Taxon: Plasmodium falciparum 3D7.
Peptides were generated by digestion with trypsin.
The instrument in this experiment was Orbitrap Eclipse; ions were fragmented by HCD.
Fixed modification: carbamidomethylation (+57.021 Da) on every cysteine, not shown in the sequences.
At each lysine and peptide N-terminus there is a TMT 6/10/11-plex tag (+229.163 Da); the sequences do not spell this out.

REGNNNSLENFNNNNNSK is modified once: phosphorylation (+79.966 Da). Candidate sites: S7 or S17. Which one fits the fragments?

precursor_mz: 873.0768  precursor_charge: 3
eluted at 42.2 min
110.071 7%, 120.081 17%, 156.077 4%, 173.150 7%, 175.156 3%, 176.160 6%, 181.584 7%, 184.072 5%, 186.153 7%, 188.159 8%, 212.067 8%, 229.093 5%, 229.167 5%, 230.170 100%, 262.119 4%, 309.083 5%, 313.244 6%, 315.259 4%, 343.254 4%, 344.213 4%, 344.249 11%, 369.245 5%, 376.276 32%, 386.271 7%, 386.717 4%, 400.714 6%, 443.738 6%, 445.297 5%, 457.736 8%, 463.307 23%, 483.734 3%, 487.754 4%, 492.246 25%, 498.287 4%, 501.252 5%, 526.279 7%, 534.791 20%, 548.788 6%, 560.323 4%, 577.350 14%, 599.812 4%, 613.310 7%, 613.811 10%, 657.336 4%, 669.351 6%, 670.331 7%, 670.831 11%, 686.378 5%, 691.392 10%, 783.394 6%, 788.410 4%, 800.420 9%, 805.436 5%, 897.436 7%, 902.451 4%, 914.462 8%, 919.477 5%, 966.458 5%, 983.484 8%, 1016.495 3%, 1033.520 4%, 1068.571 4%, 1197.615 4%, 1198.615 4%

Ion(s) y2+ at 463.307, y3+ at 577.350 and y4+ at 691.392: match for S7, no match for S17. The answer is S7, corresponding to REGNNNS(+79.97)LENFNNNNNSK.

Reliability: near certain, 99%
Fragment ions:
376.276: y1+
463.307: y2+
577.350: y3+
691.392: y4+
805.436: y5+
919.477: y6+
1033.520: y7+
386.271: b1+
686.378: b4+
800.420: b5+
400.714: b5++
914.462: b6+
457.736: b6++
445.297: y2-H2O+
560.323: y3-NH3+
788.410: y5-NH3+
902.451: y6-NH3+
1016.495: y7-NH3+
498.287: b2-NH3+
669.351: b4-NH3+
783.394: b5-NH3+
897.436: b6-NH3+
983.484: b7-H3PO4+
492.246: b7-H3PO4++
548.788: b8-H3PO4++
613.310: b9-H3PO4++
670.331: b10-H3PO4++
229.093: NN internal
262.119: NF internal
120.081: imm F
230.170: intact tag
670.831: b10-H3PO4++ iso1